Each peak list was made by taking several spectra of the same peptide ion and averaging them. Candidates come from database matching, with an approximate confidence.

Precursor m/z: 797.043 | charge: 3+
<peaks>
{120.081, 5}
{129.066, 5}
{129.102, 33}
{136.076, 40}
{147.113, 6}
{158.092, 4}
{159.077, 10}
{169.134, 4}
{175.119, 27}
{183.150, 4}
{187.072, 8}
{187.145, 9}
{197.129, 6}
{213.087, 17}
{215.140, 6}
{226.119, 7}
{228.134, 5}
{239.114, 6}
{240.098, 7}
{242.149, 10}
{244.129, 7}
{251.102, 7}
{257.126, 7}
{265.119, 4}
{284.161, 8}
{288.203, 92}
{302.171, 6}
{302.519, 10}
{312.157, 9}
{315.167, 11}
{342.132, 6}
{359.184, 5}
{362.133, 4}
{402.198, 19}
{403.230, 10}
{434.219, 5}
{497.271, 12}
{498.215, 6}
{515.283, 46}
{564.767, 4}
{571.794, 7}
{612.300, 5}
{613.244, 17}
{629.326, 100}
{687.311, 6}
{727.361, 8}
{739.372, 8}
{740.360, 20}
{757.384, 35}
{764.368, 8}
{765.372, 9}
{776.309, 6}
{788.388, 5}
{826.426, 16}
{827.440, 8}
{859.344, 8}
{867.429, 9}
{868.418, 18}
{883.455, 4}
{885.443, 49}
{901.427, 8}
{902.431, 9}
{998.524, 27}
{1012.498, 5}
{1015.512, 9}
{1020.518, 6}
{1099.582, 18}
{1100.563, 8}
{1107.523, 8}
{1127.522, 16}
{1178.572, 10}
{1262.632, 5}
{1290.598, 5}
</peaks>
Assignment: TGDEIPNVGEDYTLQQPEDIR
Confidence: very strong
Other possibilities: none
Molecular formula: C101H157N27O40
Matched intensity: 58%
Backbone bonds with an ion: 10 of 20
Fragment assignments: 629.33 = y5, 288.20 = y2, 885.44 = y7, 136.08 = imm. Y, 757.38 = y6, 175.12 = y1, 998.52 = y8, 740.36 = y6-NH3, 1099.58 = y9, 868.42 = y7-NH3, 315.17 = y5^2+, 403.23 = y3, 159.08 = b2, 242.15 = LQ internal, 867.43 = y7-H2O, 187.15 = TL-CO internal, 1107.52 = y19-NH3^2+, 739.37 = y6-H2O, 187.07 = GE internal, 226.12 = QP internal, 257.13 = QQ internal, 215.14 = TL internal, 342.13 = PED internal, 498.22 = b5-H2O, 197.13 = TL-H2O internal, 434.22 = y7-H2O^2+, 1262.63 = y10, 612.30 = y5-NH3, 265.12 = YT internal, 158.09 = y1-NH3

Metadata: In terms of species, the sample is from Escherichia coli. Fragmentation mode: HCD.